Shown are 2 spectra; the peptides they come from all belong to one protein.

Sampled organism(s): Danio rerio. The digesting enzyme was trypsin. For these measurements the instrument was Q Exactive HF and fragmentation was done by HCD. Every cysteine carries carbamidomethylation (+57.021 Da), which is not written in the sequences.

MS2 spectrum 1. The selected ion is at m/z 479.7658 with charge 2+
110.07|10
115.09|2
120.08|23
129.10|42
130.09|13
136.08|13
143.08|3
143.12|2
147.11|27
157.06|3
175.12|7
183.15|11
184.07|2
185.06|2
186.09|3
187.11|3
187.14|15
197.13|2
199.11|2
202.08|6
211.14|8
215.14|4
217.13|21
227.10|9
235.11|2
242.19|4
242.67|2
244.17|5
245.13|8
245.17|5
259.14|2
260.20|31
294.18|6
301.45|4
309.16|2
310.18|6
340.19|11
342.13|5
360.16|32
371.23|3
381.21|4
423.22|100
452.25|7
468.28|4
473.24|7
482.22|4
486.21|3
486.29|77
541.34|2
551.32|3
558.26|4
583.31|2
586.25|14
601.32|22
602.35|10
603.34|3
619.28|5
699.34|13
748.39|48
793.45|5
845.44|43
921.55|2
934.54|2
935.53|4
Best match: IPFDPELK 0.99
Fragment matches: {"120.08": "Imm-F", "129.10": "y1-H2O", "130.09": "y1-NH3", "147.11": "y1", "183.15": "a2", "199.11": "internal-PE-CO", "211.14": "b2", "217.13": "internal-PF-CO", "227.10": "internal-PE", "242.19": "y2-H2O", "245.13": "internal-PF", "260.20": "y2", "340.19": "internal-PEL", "342.13": "internal-DPE", "360.16": "internal-PFD", "371.23": "y3-H2O", "423.22": "y7^2", "468.28": "y4-H2O", "473.24": "b4", "486.29": "y4", "583.31": "y5-H2O", "586.25": "internal-PFDPE", "601.32": "y5", "699.34": "b6", "748.39": "y6", "845.44": "y7"}

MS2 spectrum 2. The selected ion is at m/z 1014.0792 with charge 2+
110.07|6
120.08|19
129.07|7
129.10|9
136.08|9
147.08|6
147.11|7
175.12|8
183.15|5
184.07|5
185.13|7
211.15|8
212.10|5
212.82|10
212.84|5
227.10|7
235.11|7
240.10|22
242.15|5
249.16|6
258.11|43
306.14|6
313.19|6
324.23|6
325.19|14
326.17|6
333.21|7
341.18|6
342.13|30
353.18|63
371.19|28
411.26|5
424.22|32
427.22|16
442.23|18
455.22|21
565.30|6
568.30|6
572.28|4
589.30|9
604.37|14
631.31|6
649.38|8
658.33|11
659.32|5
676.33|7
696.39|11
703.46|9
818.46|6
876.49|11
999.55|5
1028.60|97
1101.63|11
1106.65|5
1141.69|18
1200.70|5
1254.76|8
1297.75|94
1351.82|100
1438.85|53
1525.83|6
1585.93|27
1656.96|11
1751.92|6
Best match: EQLAFSPLLPLDVSALSVK 0.99
Fragment matches: {"120.08": "Imm-F", "129.10": "y1-H2O", "147.11": "y1", "183.15": "internal-PL-CO", "185.13": "internal-LA", "211.15": "internal-PL", "235.11": "internal-FS", "240.10": "b2-H2O", "242.15": "internal-QL", "258.11": "b2", "306.14": "internal-AFS", "313.19": "internal-QLA", "324.23": "internal-PLL", "326.17": "internal-PLD", "333.21": "y3", "353.18": "b3-H2O", "371.19": "b3", "411.26": "internal-SPLL", "424.22": "b4-H2O", "442.23": "b4", "572.28": "b5-NH3", "589.30": "b5", "604.37": "y6", "658.33": "b6-H2O", "676.33": "b6", "818.46": "y8", "999.55": "b9", "1028.60": "y10", "1141.69": "y11", "1254.76": "y12", "1351.82": "y13", "1438.85": "y14", "1585.93": "y15", "1656.96": "y16"}

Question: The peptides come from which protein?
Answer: Protein-glucosylgalactosylhydroxylysine glucosidase (pgghg, A0JMP0).

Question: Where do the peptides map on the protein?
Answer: IPFDPELK (434-441), EQLAFSPLLPLDVSALSVK (565-583).

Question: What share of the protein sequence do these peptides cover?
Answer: Sequence coverage is 4% (27 of 655 residues).